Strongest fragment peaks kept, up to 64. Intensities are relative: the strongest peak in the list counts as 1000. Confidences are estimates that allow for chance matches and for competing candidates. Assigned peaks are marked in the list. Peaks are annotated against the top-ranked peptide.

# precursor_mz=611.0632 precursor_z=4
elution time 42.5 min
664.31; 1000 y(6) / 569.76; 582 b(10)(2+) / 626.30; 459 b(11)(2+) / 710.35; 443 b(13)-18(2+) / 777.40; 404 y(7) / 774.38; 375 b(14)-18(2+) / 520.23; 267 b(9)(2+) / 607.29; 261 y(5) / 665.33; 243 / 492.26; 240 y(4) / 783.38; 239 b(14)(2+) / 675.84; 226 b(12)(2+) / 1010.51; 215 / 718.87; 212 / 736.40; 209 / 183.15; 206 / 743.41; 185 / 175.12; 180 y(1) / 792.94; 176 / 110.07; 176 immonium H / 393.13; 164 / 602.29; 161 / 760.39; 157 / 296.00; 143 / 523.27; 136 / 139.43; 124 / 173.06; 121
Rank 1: HMNDVFASHVIVSQVLGDVMSR (0.90)
Modifications: none | Molecular formula: C105H169N31O32S2 | Theoretical neutral mass: 2440.1991 Da | Intensity explained: 66% | Bond coverage: 10 of 21 | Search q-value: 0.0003 | Protein: Chemotaxis protein (C3Y92_18245, A0A4P6HP75) | Protein positions: 504-525 | Observed mass: 2440.224 Da

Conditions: Sample details: material: cells; genotype: wild type; treatment: electron donor: methanol; dose: 20 mM; medium: sulfate basal medium with cobalt and vitamin B12; time: mid-exponential phase. Digestion protease: trypsin. MS/MS on Orbitrap Exploris 480, fragmentation by HCD.